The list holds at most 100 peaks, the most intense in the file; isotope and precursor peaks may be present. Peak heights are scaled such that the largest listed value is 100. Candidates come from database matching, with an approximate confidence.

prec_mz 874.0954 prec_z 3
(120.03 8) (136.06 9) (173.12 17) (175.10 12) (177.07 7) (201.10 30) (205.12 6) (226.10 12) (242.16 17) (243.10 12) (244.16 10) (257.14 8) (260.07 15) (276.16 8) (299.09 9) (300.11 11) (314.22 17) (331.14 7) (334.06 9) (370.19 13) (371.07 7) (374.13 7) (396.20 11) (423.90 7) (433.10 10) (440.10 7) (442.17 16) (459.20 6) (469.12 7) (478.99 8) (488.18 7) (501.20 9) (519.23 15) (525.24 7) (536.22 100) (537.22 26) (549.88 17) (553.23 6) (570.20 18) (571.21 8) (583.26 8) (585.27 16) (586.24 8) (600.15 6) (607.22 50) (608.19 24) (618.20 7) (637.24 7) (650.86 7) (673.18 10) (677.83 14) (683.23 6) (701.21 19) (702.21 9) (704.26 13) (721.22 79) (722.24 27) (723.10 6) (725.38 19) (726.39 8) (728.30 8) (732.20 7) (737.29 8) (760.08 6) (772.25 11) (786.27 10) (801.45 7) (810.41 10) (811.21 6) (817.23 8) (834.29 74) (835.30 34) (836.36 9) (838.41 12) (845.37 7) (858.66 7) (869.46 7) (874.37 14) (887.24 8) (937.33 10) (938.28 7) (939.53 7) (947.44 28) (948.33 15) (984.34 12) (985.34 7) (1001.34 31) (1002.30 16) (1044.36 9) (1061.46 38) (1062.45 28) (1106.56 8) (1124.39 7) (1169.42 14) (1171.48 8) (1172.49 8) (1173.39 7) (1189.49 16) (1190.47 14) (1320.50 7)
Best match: SLLQQMADNPAMMQNLLNAPYTR (confidence 99%)
Mods: none; Chemical formula: C111H182N32O35S3; Calculated mass: 2619.2607 Da; Matched intensity: 64%; Backbone bonds with an ion: 19 of 22; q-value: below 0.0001; Source protein: Ubiquilin-like protein (Ubqn, Q9VWD9); Taxon: Drosophila melanogaster; Measured neutral mass: 2619.264 Da
Interpreted peaks: imm(Y) = 136.06, a2 = 173.12, y1 = 175.10, b2 = 201.10, y2 = 276.16, b3 = 314.22, b4 = 442.17, y4 = 536.22, y4 iso1 = 537.22, b5-NH3 = 553.23, b5 = 570.20, b5 iso1 = 571.21, b11++ = 585.27, y5 = 607.22, y5 iso1 = 608.19, b12++ = 650.86, b6-H2O = 683.23, b6 = 701.21, b6 iso1 = 702.21, y6-NH3 = 704.26, y6 = 721.22, y6 iso1 = 722.24, b7 = 772.25, y14++ = 810.41, y7-NH3 = 817.23, y7 = 834.29, y7 iso1 = 835.30, b8 = 887.24, y8 = 947.44, y8 iso1 = 948.33, b9-NH3 = 984.34, b9-NH3 iso1 = 985.34, b9 = 1001.34, b9 iso1 = 1002.30, y9 = 1061.46, y9 iso1 = 1062.45, b11 = 1169.42, y10-H2O = 1171.48, y10-NH3 = 1172.49, y10-NH3 iso1 = 1173.39, y10 = 1189.49, y10 iso1 = 1190.47, y11 = 1320.50

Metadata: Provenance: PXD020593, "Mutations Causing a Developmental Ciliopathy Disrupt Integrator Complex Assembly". Species listed for the study: Drosophila melanogaster and Homo sapiens. Sample conditions: strain: S2. Proteolysis was carried out with trypsin. Note that the instrument was Orbitrap Fusion. MS2 resolution: low (0.5 m/z tolerance).